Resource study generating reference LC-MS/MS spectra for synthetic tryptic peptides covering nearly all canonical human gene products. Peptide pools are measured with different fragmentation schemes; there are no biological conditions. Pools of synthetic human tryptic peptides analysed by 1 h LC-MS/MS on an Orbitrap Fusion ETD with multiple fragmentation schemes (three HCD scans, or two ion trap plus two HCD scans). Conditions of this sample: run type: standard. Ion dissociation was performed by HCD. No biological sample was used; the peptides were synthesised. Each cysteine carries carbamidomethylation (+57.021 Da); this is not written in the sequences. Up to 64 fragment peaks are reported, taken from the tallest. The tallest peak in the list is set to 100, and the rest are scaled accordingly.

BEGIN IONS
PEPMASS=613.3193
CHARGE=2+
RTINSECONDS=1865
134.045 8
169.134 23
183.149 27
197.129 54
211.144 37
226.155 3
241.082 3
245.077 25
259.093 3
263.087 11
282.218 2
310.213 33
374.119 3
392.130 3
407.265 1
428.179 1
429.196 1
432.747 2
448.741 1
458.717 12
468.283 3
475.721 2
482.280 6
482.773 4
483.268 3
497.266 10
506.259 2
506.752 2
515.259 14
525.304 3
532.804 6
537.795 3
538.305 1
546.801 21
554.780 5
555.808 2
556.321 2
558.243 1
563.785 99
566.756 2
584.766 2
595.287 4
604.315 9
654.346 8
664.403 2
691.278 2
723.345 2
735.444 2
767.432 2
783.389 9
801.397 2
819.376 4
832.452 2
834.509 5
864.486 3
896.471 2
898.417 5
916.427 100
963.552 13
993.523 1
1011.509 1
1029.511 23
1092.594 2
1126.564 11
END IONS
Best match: VPLPKEGLEED (99%)
PTMs: none
Molecular formula: C54H88N12O20
Calculated monoisotopic mass: 1224.6238 Da
Precursor mass error: +0.2 ppm
Share of listed intensity explained: 89%
Observed mass: 1224.624 Da
Fragment ions: y1 at 134.045, y2 at 263.087, y3 at 392.130, y6 at 691.278, y7 at 819.376, y8 at 916.427, y8++ at 458.717, y9 at 1029.511, y9++ at 515.259, y10 at 1126.564, y10++ at 563.785, b2 at 197.129, b3 at 310.213, b4 at 407.265, b6 at 664.403, b8 at 834.509, b9 at 963.552, b9++ at 482.280, b10 at 1092.594, b10++ at 546.801, y2-H2O at 245.077, y3-H2O at 374.119, y8-H2O at 898.417, y9-H2O at 1011.509, y10-H2O++ at 554.780, b10-H2O++ at 537.795, a2 at 169.134, a3 at 282.218, prec-H2O++ at 604.315, int. PL-CO at 183.149, int. PL at 211.144, int. PK at 226.155, int. EE-H2O at 241.082, int. EE at 259.093, int. EGLE at 429.196, int. LPKE at 468.283, int. PKEGL at 525.304, int. PKEGLE at 654.346